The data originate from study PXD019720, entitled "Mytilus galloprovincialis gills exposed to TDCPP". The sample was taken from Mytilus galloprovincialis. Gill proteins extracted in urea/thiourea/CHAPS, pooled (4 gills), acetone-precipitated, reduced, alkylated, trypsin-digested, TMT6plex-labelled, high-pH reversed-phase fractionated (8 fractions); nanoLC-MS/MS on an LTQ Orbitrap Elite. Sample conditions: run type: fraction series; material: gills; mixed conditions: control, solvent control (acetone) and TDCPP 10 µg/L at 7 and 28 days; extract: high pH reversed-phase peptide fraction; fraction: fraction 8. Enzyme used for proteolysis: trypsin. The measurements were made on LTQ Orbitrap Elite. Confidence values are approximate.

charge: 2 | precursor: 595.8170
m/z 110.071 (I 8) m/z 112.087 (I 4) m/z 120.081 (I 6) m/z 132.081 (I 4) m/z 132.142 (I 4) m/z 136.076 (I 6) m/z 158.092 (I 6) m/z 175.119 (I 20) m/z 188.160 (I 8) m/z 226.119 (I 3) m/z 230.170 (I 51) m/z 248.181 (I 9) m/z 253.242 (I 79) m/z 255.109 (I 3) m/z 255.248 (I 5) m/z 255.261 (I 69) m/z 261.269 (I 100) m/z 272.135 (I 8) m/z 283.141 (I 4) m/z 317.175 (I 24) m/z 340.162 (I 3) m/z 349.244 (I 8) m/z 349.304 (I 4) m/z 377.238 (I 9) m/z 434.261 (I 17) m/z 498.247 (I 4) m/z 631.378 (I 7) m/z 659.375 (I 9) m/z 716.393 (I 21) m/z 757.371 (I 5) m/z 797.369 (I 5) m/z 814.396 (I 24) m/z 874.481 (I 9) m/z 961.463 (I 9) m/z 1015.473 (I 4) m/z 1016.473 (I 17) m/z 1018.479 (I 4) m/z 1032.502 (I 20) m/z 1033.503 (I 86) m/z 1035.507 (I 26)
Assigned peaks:
112.087: immonium R-NH3
120.081: immonium F
158.092: y1-NH3
175.119: y1
230.170: tag ion
272.135: y2-NH3
349.244: a1
377.238: b1
434.261: b2
631.378: a4
659.375: b4
716.393: b5
757.371: y6
797.369: y7-NH3
814.396: y7
Peptide matches:
1. (+229.16)-FGPQGWNR (0.99)
Formula: C52[13C]4H80N15[15N]O13; Precursor error: -0.1 ppm; Explained intensity: 28%; Observed mass: 1189.619 Da